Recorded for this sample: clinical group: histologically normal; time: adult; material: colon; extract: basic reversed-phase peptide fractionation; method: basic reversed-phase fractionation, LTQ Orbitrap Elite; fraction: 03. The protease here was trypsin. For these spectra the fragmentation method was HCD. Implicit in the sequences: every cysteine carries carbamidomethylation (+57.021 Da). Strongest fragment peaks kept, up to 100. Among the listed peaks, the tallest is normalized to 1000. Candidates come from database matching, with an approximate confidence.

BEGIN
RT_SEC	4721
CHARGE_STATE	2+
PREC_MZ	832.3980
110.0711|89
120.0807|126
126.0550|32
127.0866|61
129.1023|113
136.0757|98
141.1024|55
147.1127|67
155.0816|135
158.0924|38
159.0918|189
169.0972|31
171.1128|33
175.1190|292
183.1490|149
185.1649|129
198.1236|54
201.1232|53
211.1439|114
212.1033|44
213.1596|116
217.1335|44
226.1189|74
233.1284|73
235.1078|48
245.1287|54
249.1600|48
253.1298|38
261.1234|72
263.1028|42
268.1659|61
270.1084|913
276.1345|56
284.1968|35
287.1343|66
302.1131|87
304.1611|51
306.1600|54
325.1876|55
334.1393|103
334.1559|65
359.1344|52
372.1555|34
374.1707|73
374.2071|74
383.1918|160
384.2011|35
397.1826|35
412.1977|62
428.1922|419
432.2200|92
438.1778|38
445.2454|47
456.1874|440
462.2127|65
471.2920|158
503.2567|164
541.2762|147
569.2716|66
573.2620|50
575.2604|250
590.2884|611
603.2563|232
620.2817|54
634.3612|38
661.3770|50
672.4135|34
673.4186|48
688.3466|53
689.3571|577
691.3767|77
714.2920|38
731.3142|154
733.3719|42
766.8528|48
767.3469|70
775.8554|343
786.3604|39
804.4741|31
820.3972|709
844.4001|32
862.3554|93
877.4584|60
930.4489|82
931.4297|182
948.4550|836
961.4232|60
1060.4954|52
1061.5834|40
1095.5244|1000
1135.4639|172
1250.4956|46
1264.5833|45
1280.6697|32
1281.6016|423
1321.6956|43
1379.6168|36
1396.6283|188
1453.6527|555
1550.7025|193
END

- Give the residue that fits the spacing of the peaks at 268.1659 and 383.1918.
  The distance between the peaks is 115.0259, which fits the residue mass of asparagine (N) with deamidation, 115.0269.

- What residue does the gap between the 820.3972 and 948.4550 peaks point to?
  Here the gap is 128.0578, a match for glutamine (Q) with its residue mass of 128.0586.

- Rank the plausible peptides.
  IPGN(deam)WFQMVSAQER - very strong, 99%

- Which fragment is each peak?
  [(120.08, "Imm-F"), (127.09, "internal PG-CO"), (155.08, "internal PG"), (158.09, "y1-NH3"), (159.09, "Imm-W"), (175.12, "y1"), (183.15, "a2"), (211.14, "b2"), (268.17, "b3"), (270.11, "internal PGN(deam)"), (276.13, "internal FQ"), (287.13, "y2-NH3"), (302.11, "internal N(deam)W"), (304.16, "y2"), (306.16, "internal WF-CO"), (334.16, "internal WF"), (359.13, "internal GN(deam)W"), (383.19, "b4"), (432.22, "y3"), (456.19, "internal PGN(deam)W"), (462.21, "internal WFQ"), (503.26, "y4"), (541.28, "a5"), (569.27, "b5"), (573.26, "y5-NH3"), (590.29, "y5"), (603.26, "internal PGN(deam)WF"), (689.36, "y6"), (731.31, "internal PGN(deam)WFQ"), (766.85, "y13-H2O 2+"), (767.35, "y13-NH3 2+"), (775.86, "y13 2+"), (820.40, "y7"), (844.40, "b7"), (930.45, "y8-H2O"), (931.43, "y8-NH3"), (948.46, "y8"), (1095.52, "y9"), (1264.58, "y10-NH3"), (1281.60, "y10"), (1396.63, "y11"), (1453.65, "y12"), (1550.70, "y13")]

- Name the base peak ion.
  The identity of the m/z 1095.5244 peak is y9: the last 9 residues (FQMVSAQER), charge 1+.